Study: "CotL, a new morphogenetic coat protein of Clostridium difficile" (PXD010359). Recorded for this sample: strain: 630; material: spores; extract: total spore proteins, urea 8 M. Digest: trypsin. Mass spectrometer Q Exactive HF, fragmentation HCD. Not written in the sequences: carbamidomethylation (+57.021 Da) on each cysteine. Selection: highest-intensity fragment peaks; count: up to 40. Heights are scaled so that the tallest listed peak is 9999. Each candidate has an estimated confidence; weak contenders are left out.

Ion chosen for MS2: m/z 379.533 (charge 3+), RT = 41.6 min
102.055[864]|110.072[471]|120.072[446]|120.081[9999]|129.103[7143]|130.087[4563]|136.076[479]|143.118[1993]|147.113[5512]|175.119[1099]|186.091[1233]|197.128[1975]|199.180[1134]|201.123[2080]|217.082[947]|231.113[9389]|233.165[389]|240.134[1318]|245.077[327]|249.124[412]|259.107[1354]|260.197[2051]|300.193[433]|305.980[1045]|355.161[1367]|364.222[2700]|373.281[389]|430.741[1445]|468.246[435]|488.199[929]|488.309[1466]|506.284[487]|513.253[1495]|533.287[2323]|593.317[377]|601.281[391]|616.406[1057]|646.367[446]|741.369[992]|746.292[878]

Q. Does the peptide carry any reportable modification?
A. None.

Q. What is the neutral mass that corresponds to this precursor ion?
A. Subtract 1.00728 from the m/z and multiply the result by 3: 1135.577 Da.

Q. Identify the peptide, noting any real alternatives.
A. {"EFDEKDIIK": "confident"}

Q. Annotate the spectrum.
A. {"y(1)": 147.113, "y(2)": 260.197, "y(3)": 373.281, "y(4)": 488.309, "y(5)": 616.406, "y(7)++": 430.741, "y(1)-H2O": 129.103, "y(1)-NH3": 130.087, "y(5)-NH3++": 300.193, "y(6)-H2O++": 364.222, "b(2)-H2O": 259.107, "a(1)": 102.055, "a(2)": 249.124, "internal DE-CO": 217.082, "internal DE": 245.077, "internal DEKD": 488.199, "Imm-F": 120.081}

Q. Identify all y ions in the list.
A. y1, y2, y3, y4, y5 and y7.

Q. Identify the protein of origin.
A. Probable endonuclease 4 (nfo, Q189A4), residues 43 to 51.